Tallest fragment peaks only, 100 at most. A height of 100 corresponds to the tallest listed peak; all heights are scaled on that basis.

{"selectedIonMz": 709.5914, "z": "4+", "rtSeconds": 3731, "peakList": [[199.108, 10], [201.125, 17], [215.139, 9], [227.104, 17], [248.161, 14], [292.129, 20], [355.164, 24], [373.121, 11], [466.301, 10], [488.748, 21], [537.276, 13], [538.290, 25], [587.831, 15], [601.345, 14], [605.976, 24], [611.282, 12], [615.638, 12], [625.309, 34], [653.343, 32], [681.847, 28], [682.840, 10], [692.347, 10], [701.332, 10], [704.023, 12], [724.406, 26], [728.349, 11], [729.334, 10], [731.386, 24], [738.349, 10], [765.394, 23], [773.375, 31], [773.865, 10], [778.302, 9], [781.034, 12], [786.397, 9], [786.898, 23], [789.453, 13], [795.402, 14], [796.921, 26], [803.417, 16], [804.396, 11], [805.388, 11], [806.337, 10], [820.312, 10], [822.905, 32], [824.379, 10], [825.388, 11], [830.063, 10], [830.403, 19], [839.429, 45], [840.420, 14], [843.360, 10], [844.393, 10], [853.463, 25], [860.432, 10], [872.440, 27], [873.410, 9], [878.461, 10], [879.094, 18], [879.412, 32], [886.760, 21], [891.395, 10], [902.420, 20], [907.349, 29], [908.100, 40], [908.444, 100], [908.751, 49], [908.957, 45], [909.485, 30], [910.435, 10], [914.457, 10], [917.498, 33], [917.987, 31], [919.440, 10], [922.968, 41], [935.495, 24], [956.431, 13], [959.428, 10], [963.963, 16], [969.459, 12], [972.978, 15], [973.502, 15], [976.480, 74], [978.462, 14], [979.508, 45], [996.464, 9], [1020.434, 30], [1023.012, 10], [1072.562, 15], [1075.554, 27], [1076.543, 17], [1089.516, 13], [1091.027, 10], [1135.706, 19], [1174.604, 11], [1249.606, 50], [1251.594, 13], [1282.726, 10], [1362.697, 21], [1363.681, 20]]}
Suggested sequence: ISM(+15.99)FC(+57.02)HVEPEQVIC(+71.04)VHDVSSIYR (prob. 80%); else ISMFC(+57.02)H(+15.99)VEPEQVIC(+71.04)VHDVSSIYR (prob. 10%)
The site of the modification is ambiguous.
Source protein: CTP synthase 1 (CTPS1, P17812); Location: 230-252; Organism: Homo sapiens; Measured neutral mass: 2834.336 Da
Fragment matches under the best match: {"201.125": "b2", "355.164": "internal PEQ", "488.748": "y8++", "538.290": "y4", "605.976": "y15+++", "625.309": "y10++", "681.847": "y11++", "724.406": "y6", "731.386": "y12++", "781.034": "y19+++", "786.397": "y13-H2O++", "786.898": "y13-NH3++", "795.402": "y13++", "830.063": "y20+++", "830.403": "y20+++ M+1", "839.429": "y7", "891.395": "b7", "908.100": "y22+++", "908.444": "y15++", "956.431": "b8-CH4SO", "963.963": "y16-H2O++", "972.978": "y16++", "976.480": "y8", "1020.434": "b8", "1075.554": "y9", "1091.027": "y18++", "1249.606": "y10", "1362.697": "y11"}

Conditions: In terms of species, the sample is from Homo sapiens. The proteins underwent trypsin digestion. Instrument: Orbitrap Fusion; fragmentation: HCD.